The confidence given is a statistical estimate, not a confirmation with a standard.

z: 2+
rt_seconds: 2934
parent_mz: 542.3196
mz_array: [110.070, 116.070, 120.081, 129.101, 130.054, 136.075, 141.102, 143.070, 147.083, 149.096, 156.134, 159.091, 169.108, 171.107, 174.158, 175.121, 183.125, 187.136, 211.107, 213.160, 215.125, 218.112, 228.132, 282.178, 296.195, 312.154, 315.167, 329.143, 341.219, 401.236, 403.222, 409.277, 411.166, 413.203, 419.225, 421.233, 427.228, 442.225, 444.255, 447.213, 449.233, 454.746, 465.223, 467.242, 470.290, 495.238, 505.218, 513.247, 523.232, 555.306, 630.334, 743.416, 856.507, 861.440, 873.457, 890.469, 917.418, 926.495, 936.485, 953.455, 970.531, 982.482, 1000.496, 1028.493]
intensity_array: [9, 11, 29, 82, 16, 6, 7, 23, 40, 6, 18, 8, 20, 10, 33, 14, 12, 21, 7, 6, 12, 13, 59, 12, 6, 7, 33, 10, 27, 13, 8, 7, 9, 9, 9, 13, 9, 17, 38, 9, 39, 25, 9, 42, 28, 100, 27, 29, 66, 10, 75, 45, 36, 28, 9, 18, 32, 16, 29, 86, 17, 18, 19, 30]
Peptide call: INLIWPATR
Reliability: very high
Other contenders: none close
Cleavages seen: 6 of 8 | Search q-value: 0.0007 | Stretches of unproven order: P6-T8
Marked peaks:
mz,ion
159.091,immonium W
175.121,y(1)
211.107,b(2)-17
228.132,b(2)
341.219,b(3)
427.228,y(4)-17
444.255,y(4)
630.334,y(5)
743.416,y(6)
856.507,y(7)
970.531,y(8)

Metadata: Protease: trypsin.